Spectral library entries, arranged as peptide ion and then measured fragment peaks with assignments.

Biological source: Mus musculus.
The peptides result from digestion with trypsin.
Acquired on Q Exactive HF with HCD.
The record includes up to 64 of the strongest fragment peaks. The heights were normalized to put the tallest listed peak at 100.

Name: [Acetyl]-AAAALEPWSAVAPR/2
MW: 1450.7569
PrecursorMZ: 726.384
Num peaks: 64
120.081 100
129.065 5
129.102 58
130.065 8
130.086 21
136.075 62
143.082 7
143.117 16
147.112 35
155.081 6
157.096 7 a2
157.133 9
159.077 11
159.091 24 imm(W)
169.097 8
169.133 5
171.112 7
173.128 18
175.118 45 y1
183.148 9
185.091 47 b2
185.128 7
185.165 6
187.142 13
197.127 8
199.180 52
201.121 15
211.143 7
214.117 6 AAA internal
215.138 14
217.079 6
217.135 5
219.149 7
227.175 28
228.134 16 a3
235.105 6
243.132 6
249.158 5
256.128 86 b3
260.195 8
272.170 9 y2
288.131 5
304.958 15
327.125 7
327.165 86 b4
341.217 6
343.204 16 y3
359.168 7
376.258 37
440.244 5 b5
480.236 7
496.253 6
513.349 8
514.260 5
669.333 5
722.414 6
740.429 14
784.356 6
883.471 82 y8
1011.476 17
1012.510 33 y9
1112.528 5
1125.604 19 y10
1213.543 7
Estimated probability: 0.99

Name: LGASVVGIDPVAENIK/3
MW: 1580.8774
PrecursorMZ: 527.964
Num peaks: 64
120.081 100
127.087 3
129.065 4
129.102 48 y1-H2O
130.064 18
130.086 19 y1-NH3
136.075 28
143.117 21 a2
147.112 27 y1
155.081 6
155.117 3
157.133 4
159.091 5
169.133 16
170.060 5
171.112 21 b2
173.093 5
173.128 6
175.118 31
185.091 6
185.165 6
186.126 4
187.107 5
197.127 14
199.107 5
199.180 4
200.138 5
201.087 3
201.123 17
211.144 3
213.087 5
213.159 4
215.138 5
216.096 4 GAS internal
229.117 5
251.104 4
256.165 3 VVG internal
260.197 5 y2
269.161 3
270.181 4 VGI internal
278.150 3
286.139 14 GID internal
297.156 4
304.973 6
311.170 3 b4-H2O
315.128 14 AEN internal
315.165 4 GASV internal
318.178 3
328.166 6
329.177 3 b4
338.178 5
339.200 4
374.241 5 y3
385.724 5 y7++
438.268 5
481.249 4
574.318 33 y5
673.387 7 y6
686.359 4
708.335 11
770.442 24 y7
842.399 4
871.528 3
885.473 6 y8
Estimated probability: 0.99

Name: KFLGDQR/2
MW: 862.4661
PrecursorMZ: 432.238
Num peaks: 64
120.080 16 imm(F)
129.102 100
130.086 29
136.075 7
141.102 10
147.112 31
155.117 15
158.092 3 y1-NH3
159.113 6
166.061 2
173.128 6
175.118 36 y1
183.112 14
195.088 19
197.164 2
200.138 46
201.122 2
221.091 3
223.514 2
223.536 3
231.149 10
233.140 2
233.164 3
234.144 2
240.096 5
251.150 2
258.157 2 b2-H2O
259.143 7 b2-NH3
268.140 3
269.124 2
278.153 9
285.168 3 y2-H2O
286.150 9 y2-NH3
303.176 76 y2
304.968 2
318.151 9
323.143 3
330.155 6
336.165 3
340.139 15
347.181 7
358.149 21
362.026 7
365.194 2
371.245 2 b3-H2O
379.687 6
422.211 3
423.723 2 p-NH3++
441.218 3
475.224 15 y4
481.215 3
489.190 9
493.295 3
498.234 17
507.199 2
528.809 6
585.280 3
588.309 32 y5
635.290 20
665.322 3
728.441 2
735.374 39 y6
745.361 2
752.362 3
Estimated probability: 0.99

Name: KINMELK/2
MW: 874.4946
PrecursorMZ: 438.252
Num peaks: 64
120.081 12
127.086 7
129.102 100 y1-H2O
130.064 4
130.086 33 y1-NH3
136.075 40
143.117 10
147.112 41 y1
155.081 10
158.092 4
170.092 3
175.118 21
181.097 4
183.112 3
192.101 6
197.164 22
204.133 4
213.123 4
214.191 3 a2
218.095 6
224.175 5 b2-H2O
225.158 4 b2-NH3
228.133 11
229.063 3
237.123 3
242.185 8 b2
243.107 4
246.090 23
246.155 4
260.196 31 y2
261.089 6
269.123 4
304.970 4
339.202 7 b3-NH3
340.160 4
358.105 4
359.174 6 INM internal
364.180 4
371.229 8 y3-H2O
372.694 17
375.132 22 NME internal
389.238 9 y3
405.225 5
409.675 3
429.740 6 p-NH3++
470.240 5 b4-NH3
471.195 4
476.264 7
487.267 3 b4
488.214 12 INME internal
520.277 10 y4
560.318 5
590.305 12
599.284 9 b5-NH3
610.263 6
616.307 7 b5
617.290 6 y5-NH3
630.301 5
634.320 32 y5
647.326 49
711.308 14
744.378 37
747.404 26 y6
853.424 4
Estimated probability: 0.95